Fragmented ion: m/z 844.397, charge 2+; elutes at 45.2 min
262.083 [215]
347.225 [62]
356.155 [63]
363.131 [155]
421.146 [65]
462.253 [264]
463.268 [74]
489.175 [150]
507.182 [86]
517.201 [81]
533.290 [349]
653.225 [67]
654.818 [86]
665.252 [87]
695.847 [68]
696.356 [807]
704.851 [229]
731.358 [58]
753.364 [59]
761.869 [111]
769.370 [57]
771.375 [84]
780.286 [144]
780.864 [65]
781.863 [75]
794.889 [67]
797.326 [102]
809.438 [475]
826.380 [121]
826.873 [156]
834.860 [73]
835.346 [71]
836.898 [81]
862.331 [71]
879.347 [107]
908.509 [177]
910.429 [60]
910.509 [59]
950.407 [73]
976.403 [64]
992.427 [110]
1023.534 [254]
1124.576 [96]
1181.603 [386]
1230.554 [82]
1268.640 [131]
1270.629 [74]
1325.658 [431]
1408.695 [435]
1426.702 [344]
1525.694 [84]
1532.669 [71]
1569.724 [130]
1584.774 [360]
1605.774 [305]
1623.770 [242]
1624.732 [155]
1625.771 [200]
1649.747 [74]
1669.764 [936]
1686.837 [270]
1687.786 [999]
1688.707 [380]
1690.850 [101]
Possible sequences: {"M[Oxidation]NTGSGTDVIYADSLK": "firm"}
Modifications: oxidation on M1
Molecular formula: C70H114N18O28S
Explained intensity: 57%
Neutral mass: 1686.779 Da
Order taken from the database: M1-N2, S14-K16
Ions assigned: y3 347.225, y4 462.253, y5 533.290, y6 696.356, y7 809.438, y8 908.509, y9 1023.534, y10 1124.576, y11 1181.603, y12 1268.640, y13 1325.658, y14 1426.702, b2 262.083, b3 363.131, b5 507.182, b7 665.252, b8 780.286, b9 879.347, b10 992.427, y13-NH3(2+) 654.818, y14-H2O 1408.695, y14-H2O(2+) 704.851, y15-H2O(2+) 761.869, b4-CH4SO 356.155, b5-H2O 489.175, b9-NH3 862.331, prec 1687.786

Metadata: Protease used: trypsin. The measurements were made on timsTOF Pro.